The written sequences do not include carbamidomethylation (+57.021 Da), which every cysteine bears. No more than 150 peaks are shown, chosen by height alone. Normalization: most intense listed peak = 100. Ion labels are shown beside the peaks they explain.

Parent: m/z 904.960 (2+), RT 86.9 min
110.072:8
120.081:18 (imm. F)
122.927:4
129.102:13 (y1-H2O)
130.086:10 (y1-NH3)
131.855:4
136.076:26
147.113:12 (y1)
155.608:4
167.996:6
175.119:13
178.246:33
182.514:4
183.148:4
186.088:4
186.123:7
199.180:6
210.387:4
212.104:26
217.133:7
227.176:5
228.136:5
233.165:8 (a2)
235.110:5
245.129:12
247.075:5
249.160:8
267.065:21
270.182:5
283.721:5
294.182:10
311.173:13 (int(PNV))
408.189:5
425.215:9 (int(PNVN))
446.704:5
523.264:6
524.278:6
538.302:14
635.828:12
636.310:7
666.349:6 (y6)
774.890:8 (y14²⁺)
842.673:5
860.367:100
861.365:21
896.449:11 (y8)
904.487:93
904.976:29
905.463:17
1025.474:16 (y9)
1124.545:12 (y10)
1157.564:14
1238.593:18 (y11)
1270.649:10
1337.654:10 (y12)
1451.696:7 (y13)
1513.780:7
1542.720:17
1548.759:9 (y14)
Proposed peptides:
1. IFPNVNVETEFGSEVK [confident]
Mods: none
Calculated monoisotopic mass: 1807.8992 Da
Explained intensity: 23%
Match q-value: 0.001
Neutral mass: 1807.905 Da
Specificity: one end was not made by the enzyme

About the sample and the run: The sample analysed here came from Moorella thermoacetica ATCC 39073. The sample: strain: ATCC 39073. The enzyme used for digestion was trypsin. Acquisition: HCD on Orbitrap Fusion Lumos.